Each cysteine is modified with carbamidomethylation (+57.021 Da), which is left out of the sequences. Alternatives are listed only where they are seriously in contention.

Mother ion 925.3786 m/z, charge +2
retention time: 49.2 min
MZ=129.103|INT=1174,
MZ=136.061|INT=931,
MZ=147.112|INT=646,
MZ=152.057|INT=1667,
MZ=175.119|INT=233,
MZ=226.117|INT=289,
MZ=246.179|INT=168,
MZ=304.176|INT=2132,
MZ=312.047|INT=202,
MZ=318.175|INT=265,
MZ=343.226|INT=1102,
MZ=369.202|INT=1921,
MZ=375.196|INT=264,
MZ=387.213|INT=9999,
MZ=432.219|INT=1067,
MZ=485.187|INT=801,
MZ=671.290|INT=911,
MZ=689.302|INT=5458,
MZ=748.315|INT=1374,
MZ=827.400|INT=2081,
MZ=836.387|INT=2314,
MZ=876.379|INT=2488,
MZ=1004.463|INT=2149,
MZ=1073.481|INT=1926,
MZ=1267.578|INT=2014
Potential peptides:
  RFT[+79.9663]PPS[+79.9663]PAFPCGGGGGK | confident, 99%
Modified residues: phosphorylation on T3 and phosphorylation on S6
Precursor mass error: +0.4 ppm
Backbone bonds with an ion: 9 of 16
Order not shown by the fragments: R1-F2, P4-S6, P7-A8, P10-C11
Interpreted peaks: 387.21 b3-H3PO4, 689.30 y8, 876.38 parent-H3PO4^2, 836.39 y9, 1004.46 y11, 304.18 b2, 1267.58 y14-H3PO4, 1073.48 y12-H3PO4, 748.32 b6-H3PO4, 129.10 y1-H2O, 432.22 y6, 485.19 b3, 147.11 y1, 318.18 y4, 375.20 y5

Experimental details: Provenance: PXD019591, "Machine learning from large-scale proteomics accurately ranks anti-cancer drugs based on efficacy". Species of origin: Homo sapiens. Conditions of this sample: material: cancer cell line. Enzyme used for proteolysis: trypsin. Instrument | Q Exactive Plus.